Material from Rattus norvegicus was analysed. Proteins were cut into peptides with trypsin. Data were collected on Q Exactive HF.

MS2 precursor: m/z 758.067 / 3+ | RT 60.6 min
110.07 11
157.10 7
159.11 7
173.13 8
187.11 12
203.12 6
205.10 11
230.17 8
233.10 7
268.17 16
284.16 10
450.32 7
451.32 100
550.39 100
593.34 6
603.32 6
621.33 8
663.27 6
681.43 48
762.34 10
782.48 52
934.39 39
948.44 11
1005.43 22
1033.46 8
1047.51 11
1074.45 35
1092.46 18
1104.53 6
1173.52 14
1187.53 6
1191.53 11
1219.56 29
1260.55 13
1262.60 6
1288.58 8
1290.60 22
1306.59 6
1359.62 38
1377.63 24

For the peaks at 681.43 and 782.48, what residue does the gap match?
Between the peaks lies a gap of 101.05, matching threonine (T), for which the residue mass is 101.05.

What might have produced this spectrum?
VSVPTHPDDVGDASLTMVK[TMTpro] [firm, 99%]

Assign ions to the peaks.
550.39: y2
451.32: y1
782.48: y4
681.43: y3
1359.62: b14-H2O
1219.56: b12
1377.63: b14
1290.60: b13
268.17: b3-H2O
187.11: b2
110.07: imm. H
1047.51: b10
948.44: b9
205.10: internal TM-CO
284.16: internal SVP
621.33: b6
159.11: a2
233.10: internal TM
157.10: internal VG
663.27: internal PTHPDD
1262.60: a13
603.32: b6-H2O
593.34: a6
1104.53: b11